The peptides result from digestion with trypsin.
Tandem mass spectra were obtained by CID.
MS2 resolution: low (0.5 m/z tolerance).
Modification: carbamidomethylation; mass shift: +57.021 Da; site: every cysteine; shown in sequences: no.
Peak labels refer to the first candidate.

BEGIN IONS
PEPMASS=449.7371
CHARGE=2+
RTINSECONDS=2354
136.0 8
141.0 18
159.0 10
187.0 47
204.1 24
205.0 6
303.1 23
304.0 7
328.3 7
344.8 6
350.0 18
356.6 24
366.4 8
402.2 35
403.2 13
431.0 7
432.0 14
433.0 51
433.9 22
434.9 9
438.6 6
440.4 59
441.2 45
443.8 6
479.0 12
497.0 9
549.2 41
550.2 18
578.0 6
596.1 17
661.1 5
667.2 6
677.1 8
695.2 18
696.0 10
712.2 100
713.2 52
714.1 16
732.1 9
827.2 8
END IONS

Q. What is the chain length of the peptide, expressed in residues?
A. Number of residues: 8.

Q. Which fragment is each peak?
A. {"204.1": "y2 +GK", "303.1": "y3 +V", "402.2": "y4 +V", "549.2": "y5 +F", "712.2": "y6 +Y", "356.6": "y6^2", "827.2": "y7 +D", "187.0": "b2 +AD", "350.0": "b3 +Y", "497.0": "b4 +F", "596.1": "b5 +V", "695.2": "b6 +V", "479.0": "b4-18", "578.0": "b5-18", "677.1": "b6-18", "159.0": "a2", "667.2": "a6", "440.4": "precursor-18^2", "136.0": "Imm-Y", "403.2": "y4 isotope", "550.2": "y5 isotope", "696.0": "b6 isotope", "713.2": "y6 isotope"}

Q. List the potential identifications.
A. ADYFVVGK (high)

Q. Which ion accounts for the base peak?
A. The identity of the m/z 712.2 peak is y6: the last 6 residues (YFVVGK), charge 1+.

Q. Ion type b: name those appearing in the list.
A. b2, b3, b4, b5 and b6.